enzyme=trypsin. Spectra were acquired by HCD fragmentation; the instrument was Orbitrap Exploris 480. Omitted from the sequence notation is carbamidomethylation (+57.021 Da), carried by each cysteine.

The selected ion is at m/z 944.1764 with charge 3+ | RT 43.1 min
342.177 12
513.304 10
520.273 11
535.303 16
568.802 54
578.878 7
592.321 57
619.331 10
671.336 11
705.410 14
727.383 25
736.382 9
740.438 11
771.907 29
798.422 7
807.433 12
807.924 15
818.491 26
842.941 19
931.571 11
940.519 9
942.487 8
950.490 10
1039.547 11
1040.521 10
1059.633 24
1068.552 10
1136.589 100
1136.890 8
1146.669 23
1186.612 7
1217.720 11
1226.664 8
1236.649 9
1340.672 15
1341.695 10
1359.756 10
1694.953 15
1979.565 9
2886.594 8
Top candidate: IVGSGVGGITETDATLAAASGAIILGFNVR (prob. 90%)
Elemental formula: C124H208N34O41; Mass error: -5.7 ppm; Bond coverage: 12 of 29
Assignments: [(513.304, "b6"), (535.303, "y4"), (592.321, "y5"), (705.410, "y6"), (740.438, "b9"), (818.491, "y7"), (931.571, "y8"), (1059.633, "y10"), (1146.669, "y11"), (1186.612, "b13"), (1217.720, "y12"), (1340.672, "b15-H2O"), (1359.756, "y14")]